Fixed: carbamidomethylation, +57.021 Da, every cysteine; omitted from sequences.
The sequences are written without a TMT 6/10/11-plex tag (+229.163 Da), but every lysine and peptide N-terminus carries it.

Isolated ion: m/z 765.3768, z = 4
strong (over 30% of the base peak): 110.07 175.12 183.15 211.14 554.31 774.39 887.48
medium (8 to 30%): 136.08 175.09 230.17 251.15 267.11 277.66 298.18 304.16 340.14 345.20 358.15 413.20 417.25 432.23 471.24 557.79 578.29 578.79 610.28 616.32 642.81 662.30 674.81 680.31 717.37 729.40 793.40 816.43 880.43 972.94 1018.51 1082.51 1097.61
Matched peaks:
175.12  y1
304.16  y2
417.25  y3
554.31  y4
277.66  y4++
717.37  y5
774.39  y6
887.48  y7
1097.61  y9
345.20  b1
432.23  b2
680.31  b4
793.40  b5
880.43  b6
1082.51  b7
610.28  b8++
674.81  b9++
616.32  b4-CH4SO
662.30  b4-H2O
729.40  b5-CH4SO
816.43  b6-CH4SO
1018.51  b7-CH4SO
183.15  PL-CO internal
211.14  PL internal
251.15  HI internal
267.11  HE internal
298.18  PLS internal
340.14  W(ox)H internal
358.15  GYH internal
413.20  PLSD internal
471.24  LGYH internal
110.07  imm. H
136.08  imm. Y
230.17  intact tag
Plausible peptides:
* DSM(ox)TISW(ox)HEPLSDGGSPILGYHIER - probable, 90%
Theoretical neutral mass: 3057.4705 Da | Intensity explained: 91% | Cleavages seen: 16 of 24 | Taxon: Mus musculus

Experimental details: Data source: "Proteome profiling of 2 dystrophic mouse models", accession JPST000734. Taxonomy: Mus musculus. Recorded for this sample: strain: C57BL/6 background; material: tibialis anterior muscle; health: mixed: healthy and Duchenne muscular dystrophy models; time: 80 weeks of age; multiplexed genotypes: wild type, mdx, mdx52 (3 mice each); fraction: IEF fraction 57. Proteins were proteolysed with trypsin. Fragmentation by HCD; spectra measured on Q Exactive.